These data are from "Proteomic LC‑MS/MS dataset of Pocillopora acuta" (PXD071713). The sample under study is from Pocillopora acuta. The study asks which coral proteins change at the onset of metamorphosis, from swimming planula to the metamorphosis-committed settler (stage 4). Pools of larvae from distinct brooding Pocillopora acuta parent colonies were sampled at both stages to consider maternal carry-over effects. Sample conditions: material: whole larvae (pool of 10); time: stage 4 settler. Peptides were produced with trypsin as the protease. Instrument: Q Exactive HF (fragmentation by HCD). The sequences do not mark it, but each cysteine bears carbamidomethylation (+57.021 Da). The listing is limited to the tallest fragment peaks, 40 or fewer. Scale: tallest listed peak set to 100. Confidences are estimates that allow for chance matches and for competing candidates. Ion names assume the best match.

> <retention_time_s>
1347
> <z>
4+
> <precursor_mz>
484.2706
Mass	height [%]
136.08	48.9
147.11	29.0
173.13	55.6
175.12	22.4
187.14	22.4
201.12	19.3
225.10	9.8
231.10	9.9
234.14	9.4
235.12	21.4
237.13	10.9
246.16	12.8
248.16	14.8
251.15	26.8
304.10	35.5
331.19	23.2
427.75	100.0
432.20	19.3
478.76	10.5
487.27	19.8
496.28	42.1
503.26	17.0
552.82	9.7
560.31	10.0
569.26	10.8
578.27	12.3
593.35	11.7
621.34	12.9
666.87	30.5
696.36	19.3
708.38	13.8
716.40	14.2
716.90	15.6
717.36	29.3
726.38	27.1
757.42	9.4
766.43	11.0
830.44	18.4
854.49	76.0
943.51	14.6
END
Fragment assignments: 147.11 y1 +K | 234.14 y2 +S | 757.42 y7 | 854.49 y8 +P | 427.75 y8(2+) | 496.28 y9(2+) +H | 331.19 y9(3+) | 552.82 y10(2+) +L | 666.87 y12(2+) +DI | 716.40 y13(2+) +V | 503.26 b4 | 717.36 b6 +VD | 830.44 b7 +I | 487.27 y9-H2O(2+) | 235.12 internal HP | 251.15 internal LH | 716.90 y13(2+) isotope
Peptide candidates:
- KQM[Oxidation]VVDILHPGRPNVSK - 99%
Modifications: oxidation on M3
Calculated monoisotopic mass: 1933.0568 Da
Bond coverage: 9 of 16
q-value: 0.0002
Stretches of unproven order: K1-V4, G11-V15